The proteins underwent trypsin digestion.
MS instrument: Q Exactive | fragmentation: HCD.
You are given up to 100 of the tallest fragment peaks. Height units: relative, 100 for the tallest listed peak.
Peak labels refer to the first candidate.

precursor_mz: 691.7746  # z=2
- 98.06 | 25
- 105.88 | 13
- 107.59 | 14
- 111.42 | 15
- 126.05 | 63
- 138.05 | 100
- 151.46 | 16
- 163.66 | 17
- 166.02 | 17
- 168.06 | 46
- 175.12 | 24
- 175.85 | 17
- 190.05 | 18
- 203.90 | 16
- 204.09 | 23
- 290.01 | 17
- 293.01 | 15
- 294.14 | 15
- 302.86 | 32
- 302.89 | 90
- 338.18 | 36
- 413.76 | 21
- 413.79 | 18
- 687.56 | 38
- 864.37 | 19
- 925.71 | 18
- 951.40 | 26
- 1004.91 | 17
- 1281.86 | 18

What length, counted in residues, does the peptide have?
The peptide has 10 residues.

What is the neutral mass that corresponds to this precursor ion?
1381.535 Da; that is (m/z − 1.00728) times 2.

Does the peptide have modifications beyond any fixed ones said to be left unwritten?
Yes, it has acetylation on the N-terminus and oxidation on M1.

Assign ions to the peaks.
y1 175.12, b1 190.05, y2 338.18, y6 864.37, y7 951.40

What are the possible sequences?
(ac)-M(ox)QNSHMEEYR
How sure: 0.99

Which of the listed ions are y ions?
y1, y2, y6 and y7.

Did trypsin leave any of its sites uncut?
No, none.

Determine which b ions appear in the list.
b1.

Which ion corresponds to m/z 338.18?
m/z 338.18 represents y2, namely the last 2 residues (YR), charge 1+.